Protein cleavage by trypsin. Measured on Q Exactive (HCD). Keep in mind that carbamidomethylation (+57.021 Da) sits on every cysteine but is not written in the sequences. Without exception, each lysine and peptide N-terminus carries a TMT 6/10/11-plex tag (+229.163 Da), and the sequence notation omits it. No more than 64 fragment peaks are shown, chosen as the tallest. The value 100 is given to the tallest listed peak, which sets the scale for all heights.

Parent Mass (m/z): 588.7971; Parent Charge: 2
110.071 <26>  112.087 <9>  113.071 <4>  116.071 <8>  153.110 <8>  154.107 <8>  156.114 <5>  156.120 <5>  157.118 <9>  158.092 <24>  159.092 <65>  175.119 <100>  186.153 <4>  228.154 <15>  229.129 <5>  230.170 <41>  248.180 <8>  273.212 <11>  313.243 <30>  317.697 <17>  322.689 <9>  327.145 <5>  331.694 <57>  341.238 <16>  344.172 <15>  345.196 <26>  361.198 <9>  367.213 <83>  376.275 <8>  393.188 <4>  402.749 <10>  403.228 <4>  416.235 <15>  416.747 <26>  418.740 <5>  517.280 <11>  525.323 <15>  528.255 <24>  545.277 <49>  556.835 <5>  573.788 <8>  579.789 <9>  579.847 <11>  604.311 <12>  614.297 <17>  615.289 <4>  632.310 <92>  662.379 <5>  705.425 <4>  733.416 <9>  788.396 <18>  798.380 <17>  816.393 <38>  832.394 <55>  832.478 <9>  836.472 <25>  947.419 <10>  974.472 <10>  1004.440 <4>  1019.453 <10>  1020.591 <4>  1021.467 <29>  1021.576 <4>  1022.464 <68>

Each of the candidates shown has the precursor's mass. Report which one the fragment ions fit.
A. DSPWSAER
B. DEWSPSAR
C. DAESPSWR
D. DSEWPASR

C. b and y ions with a match: 3 for A, 4 for B, 8 for C and 3 for D.

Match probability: 0.99
Interpreted peaks: y1 (175.12) | b4 (632.31) | immonium W (159.09) | y7 (832.39) | b3 (545.28) | intact tag (230.17) | b6 (816.39) | b1 (345.20) | y4-NH3 (528.26) | y1-NH3 (158.09) | a6 (788.40) | b4-H2O (614.30) | b6-H2O (798.38) | y2-NH3 (344.17) | b2 (416.24) | a4 (604.31) | a3 (517.28) | y2 (361.20) | precursor-H2O 2+ (579.79) | immonium R-NH3 (112.09) | y5-NH3 (615.29)